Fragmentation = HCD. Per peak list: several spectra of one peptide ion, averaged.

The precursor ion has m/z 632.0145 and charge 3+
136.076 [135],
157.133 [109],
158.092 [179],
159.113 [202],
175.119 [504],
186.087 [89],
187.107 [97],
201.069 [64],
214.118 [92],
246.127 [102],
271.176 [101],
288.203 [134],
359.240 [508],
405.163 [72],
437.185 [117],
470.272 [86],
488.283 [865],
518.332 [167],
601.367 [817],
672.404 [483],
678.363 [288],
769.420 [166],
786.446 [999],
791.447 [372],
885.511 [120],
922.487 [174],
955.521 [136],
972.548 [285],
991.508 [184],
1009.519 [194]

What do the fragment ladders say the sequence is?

The precursor has m/z 632.0145 and charge 3+, which gives a neutral mass of 1893.022 Da.

y series, C-terminal end first, starting from the mass of water plus a proton (19.018):
y1 175.119: +156.101 = R
y2 288.203: +113.084 = L/I
y3 359.240: +71.037 = A
y4 488.283: +129.043 = E
y5 601.367: +113.084 = L/I
y6 672.404: +71.037 = A
y7 786.446: +114.042 = N
y8 885.511: +99.065 = V
y9 972.548: +87.037 = S
From the final y ion to the whole peptide (MH+): 921.48 = a gap, left open

Here is the b series, read from the N-terminus and starting from a proton (1.007):
b(n) 518.332: +517.325 = a gap, left open
b(n) 678.363: +160.031 = a mass that would fit C + G
b(n) 791.447: +113.084 = L/I
b(n) 922.487: +131.040 = M
b(n) 1009.519: +87.032 = S

Reading, N- to C-terminus: [517.325][160.031]LMSVNALEALR (unresolved stretches are given as masses). I and L are not distinguished.

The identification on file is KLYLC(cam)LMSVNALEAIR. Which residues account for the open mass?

517.325 = KLYL (calculated 517.326)
160.031 = C(cam) (calculated 160.031)
Whole peptide: calculated 1893.022 Da, measured 1893.022.

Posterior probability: 99%
Peak annotations: immonium Y 136.076; y1-NH3 158.092; SV-CO internal 159.113; y1 175.119; NA internal 186.087; SV internal 187.107; VN internal 214.118; y2-NH3 271.176; y2 288.203; y3 359.240; C(cam)LM internal 405.163; YLC(cam) internal 437.185; y4-H2O 470.272; y4 488.283; b4 518.332; y5 601.367; y6 672.404; b5 678.363; y7-NH3 769.420; y7 786.446; b6 791.447; y8 885.511; b7 922.487; y9-NH3 955.521; y9 972.548; b8-H2O 991.508; b8 1009.519